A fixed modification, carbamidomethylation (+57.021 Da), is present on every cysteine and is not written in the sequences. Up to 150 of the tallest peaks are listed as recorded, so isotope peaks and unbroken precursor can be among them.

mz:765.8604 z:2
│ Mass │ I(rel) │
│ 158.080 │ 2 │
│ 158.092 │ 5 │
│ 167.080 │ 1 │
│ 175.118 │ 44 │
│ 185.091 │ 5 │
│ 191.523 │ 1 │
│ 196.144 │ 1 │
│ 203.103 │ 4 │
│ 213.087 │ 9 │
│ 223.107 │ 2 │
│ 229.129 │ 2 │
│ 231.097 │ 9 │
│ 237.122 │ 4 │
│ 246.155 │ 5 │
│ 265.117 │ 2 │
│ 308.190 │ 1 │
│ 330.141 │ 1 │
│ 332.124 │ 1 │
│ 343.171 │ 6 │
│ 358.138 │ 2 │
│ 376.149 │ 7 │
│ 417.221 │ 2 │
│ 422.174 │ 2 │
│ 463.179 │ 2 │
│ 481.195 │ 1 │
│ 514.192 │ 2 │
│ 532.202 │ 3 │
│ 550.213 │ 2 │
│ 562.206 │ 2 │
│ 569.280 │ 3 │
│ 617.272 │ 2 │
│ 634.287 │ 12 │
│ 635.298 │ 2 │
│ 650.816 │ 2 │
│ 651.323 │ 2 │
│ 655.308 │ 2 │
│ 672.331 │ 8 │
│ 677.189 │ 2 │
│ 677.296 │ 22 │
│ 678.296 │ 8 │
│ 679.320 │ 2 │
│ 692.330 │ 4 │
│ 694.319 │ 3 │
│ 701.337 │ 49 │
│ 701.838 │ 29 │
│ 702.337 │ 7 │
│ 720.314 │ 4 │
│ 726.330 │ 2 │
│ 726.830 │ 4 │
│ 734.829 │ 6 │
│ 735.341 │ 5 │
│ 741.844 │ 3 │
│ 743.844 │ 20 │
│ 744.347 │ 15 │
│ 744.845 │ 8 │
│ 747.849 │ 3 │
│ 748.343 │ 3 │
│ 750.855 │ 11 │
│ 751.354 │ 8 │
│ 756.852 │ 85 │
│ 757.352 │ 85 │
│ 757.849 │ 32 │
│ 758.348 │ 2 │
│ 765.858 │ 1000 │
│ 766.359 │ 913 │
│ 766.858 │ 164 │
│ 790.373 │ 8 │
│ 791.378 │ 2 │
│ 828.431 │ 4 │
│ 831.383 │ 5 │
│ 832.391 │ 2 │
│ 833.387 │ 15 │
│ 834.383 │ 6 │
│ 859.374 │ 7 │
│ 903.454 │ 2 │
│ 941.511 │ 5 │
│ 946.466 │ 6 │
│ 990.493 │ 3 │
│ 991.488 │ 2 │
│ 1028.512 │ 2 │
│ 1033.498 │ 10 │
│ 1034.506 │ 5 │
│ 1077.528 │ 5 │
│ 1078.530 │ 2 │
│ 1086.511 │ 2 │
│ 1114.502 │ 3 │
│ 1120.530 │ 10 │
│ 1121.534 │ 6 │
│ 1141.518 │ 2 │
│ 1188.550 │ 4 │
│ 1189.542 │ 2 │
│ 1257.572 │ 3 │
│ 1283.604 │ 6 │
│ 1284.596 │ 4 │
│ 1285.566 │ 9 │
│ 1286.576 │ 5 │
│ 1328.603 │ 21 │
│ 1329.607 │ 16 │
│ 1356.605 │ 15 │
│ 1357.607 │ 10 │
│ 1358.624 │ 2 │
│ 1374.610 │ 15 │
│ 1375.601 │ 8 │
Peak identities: none made
Peptide candidates: no peptide assigned
Precursor neutral mass: 1529.706 Da

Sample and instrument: The proteins were cleaved with trypsin. Measured on Q Exactive.